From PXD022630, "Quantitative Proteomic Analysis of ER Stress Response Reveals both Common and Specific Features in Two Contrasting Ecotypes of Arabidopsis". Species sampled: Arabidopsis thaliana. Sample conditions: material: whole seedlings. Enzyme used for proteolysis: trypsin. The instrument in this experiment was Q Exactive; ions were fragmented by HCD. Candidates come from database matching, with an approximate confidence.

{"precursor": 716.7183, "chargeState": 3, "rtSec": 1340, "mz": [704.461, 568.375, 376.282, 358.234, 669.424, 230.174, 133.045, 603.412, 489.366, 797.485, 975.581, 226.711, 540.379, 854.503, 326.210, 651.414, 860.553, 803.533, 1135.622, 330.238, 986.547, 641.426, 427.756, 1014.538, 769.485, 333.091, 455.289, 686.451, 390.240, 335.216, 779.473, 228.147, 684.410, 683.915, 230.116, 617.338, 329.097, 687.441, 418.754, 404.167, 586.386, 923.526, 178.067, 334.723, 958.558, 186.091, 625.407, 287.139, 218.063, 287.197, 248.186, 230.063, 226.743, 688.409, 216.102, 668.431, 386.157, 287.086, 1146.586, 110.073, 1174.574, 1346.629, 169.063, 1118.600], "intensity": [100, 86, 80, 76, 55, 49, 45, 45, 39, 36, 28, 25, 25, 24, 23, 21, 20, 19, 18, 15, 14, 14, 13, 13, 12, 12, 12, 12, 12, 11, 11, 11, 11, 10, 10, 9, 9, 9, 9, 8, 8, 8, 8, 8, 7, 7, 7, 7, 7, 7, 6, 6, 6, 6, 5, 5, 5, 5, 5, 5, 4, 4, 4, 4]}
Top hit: [TMT6plex]-GAPLTQGC[Carbamidomethyl]C[Carbamidomethyl]NGVTNLK[TMT6plex], near certain, 99%
Theoretical neutral mass: 2147.1233 Da
Error: +4.5 ppm
Intensity explained: 75%
Bonds covered: 15 of 15
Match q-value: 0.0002
Annotated peaks:
immonium C(cam)	133.045
int QG	186.091
int TN	216.102
int GC[Carbamidomethyl]	218.063
int TQ	230.116
intact tag	230.174
int TQG	287.139
b1	287.197
a2	330.238
b2	358.234
y1	376.282
b3	455.289
y2	489.366
a4	540.379
b4	568.375
y3-NH3	586.386
y3	603.412
a5	641.426
b5-H2O	651.414
b5	669.424
y4-H2O	686.451
y4-NH3	687.441
y4	704.461
a6	769.485
b6-H2O	779.473
b6	797.485
y5	803.533
b7	854.503
y6	860.553
a8	986.547
b8	1014.538
a9	1146.586
b9	1174.574